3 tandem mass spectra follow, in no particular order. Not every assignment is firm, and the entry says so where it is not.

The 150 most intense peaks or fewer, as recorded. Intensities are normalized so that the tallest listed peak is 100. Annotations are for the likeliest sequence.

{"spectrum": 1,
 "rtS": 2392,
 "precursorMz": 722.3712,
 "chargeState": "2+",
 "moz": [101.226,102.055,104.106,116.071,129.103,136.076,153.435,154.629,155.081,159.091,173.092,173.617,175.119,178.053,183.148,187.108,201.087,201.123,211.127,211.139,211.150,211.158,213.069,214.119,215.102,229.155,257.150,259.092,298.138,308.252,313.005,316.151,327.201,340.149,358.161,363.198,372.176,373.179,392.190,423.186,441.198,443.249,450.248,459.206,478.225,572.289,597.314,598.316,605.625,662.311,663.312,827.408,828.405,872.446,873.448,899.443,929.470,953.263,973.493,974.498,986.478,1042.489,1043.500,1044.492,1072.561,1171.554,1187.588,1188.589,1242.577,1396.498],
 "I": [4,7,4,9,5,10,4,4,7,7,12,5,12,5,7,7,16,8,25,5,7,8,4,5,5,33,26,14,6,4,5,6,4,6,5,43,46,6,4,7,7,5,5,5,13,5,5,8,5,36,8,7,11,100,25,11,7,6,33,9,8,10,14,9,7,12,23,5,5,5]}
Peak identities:
mz,ion
175.119,y1
363.198,y3
478.225,y4
662.311,y6
872.446,y8
973.493,y9
1072.561,y10
1187.588,y11
257.150,b2
372.176,b3
572.289,b5
229.155,a2
187.108,internal DV-CO
201.123,internal VT
215.102,internal DV
259.092,internal E(+14.02)D
298.138,internal DVT-H2O
316.151,internal DVT
340.149,internal E(+14.02)DV-H2O
358.161,internal E(+14.02)DV
459.206,internal E(+14.02)DVT
373.179,b3 M+1
663.312,y6 M+1
873.448,y8 M+1
974.498,y9 M+1
1188.589,y11 M+1
Top candidate: IE(+14.02)DVTPIPSDSTR
Assignment confidence: 90%

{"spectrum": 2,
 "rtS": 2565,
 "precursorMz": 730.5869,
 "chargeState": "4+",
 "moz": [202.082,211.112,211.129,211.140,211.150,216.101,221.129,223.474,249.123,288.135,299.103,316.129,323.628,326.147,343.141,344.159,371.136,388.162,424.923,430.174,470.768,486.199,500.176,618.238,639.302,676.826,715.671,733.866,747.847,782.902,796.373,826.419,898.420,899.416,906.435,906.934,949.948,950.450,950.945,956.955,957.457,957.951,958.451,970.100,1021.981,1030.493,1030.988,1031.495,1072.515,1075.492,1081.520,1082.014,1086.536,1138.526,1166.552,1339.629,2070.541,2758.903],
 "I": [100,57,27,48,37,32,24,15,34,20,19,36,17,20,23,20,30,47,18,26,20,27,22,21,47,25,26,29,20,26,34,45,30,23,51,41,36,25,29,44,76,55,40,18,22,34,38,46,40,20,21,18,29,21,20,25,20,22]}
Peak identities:
mz,ion
1086.536,y9
676.826,y11(2+)
782.902,y13(2+)
826.419,y14(2+)
906.435,y15(2+)
956.955,y16(2+)
1030.493,y17(2+)
1166.552,y20(2+)
202.082,b2
388.162,b3
898.420,y7-H2O
1021.981,y17-NH3(2+)
371.136,b3-NH3
500.176,b4-NH3
344.159,internal AGNT
430.174,internal NWE
899.416,y7-H2O M+1
906.934,y15(2+) M+1
957.457,y16(2+) M+1
957.951,y16(2+) M+2
958.451,y16(2+) M+3
1030.988,y17(2+) M+1
1031.495,y17(2+) M+2
Top candidate: SNWEAGNTFTC(+57.02)SVLHEGLHNHHTE(+14.02)K
Assignment confidence: 25%
Other contenders: SNWEAGNTFTC(+57.02)SVLHE(+14.02)GLHNHHTEK - 10%; none of these - 65%

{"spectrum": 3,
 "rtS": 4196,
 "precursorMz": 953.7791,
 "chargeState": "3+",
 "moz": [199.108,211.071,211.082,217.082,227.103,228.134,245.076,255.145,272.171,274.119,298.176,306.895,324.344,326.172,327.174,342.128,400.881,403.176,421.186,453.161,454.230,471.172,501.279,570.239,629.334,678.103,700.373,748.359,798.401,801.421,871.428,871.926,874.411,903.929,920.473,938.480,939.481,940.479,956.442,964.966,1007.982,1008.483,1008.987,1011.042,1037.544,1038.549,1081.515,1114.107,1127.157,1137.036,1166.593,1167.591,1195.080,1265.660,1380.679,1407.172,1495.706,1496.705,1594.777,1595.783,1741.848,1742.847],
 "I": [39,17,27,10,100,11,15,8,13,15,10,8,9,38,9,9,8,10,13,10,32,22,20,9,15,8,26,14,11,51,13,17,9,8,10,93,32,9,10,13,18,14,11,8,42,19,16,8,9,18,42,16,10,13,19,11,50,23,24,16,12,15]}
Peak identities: none made
Top candidate: not identified

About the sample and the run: Organism: Homo sapiens. Protease used: trypsin. Instrument used: Q Exactive HF. Fragmentation used: HCD.